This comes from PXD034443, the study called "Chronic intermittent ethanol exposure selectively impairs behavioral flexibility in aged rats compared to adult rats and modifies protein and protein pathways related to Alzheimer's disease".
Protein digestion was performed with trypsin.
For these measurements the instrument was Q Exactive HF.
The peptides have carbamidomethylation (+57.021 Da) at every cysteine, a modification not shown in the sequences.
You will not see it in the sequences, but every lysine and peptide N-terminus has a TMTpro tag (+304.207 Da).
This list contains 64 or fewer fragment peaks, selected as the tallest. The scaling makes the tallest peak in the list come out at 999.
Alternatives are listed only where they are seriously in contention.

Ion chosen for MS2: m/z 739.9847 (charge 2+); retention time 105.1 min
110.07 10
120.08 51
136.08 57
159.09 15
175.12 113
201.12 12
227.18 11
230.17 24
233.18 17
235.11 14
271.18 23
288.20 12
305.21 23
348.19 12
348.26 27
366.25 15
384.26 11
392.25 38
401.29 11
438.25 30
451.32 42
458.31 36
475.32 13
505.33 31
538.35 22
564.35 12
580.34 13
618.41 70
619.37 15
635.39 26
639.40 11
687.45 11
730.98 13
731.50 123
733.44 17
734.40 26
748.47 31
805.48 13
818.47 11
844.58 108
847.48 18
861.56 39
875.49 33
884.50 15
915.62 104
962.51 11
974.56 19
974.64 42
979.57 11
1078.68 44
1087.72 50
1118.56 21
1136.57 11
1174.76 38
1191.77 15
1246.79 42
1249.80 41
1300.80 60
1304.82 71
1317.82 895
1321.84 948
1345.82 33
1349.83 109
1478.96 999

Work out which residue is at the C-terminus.
R, that is, arginine.

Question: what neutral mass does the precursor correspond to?
M = (m/z − 1.00728) × 2 = 1477.955 Da.

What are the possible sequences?
SLLLLAYLIR (0.99)

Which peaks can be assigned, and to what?
y1: 175.12
y2: 288.20
y3: 401.29
y4: 564.35
y5: 635.39
y6: 748.47
y7: 861.56
y8: 974.64
y9: 1087.72
b1: 392.25
b2: 505.33
b3: 618.41
b4: 731.50
b5: 844.58
b6: 915.62
b7: 1078.68
b8: 1191.77
y2-NH3: 271.18
y3-NH3: 384.26
prec-H2O++: 730.98
prec: 1478.96
internal LAY: 348.19
imm. Y: 136.08
cleaved tag: 305.21

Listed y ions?
y1, y2, y3, y4, y5, y6, y7, y8 and y9.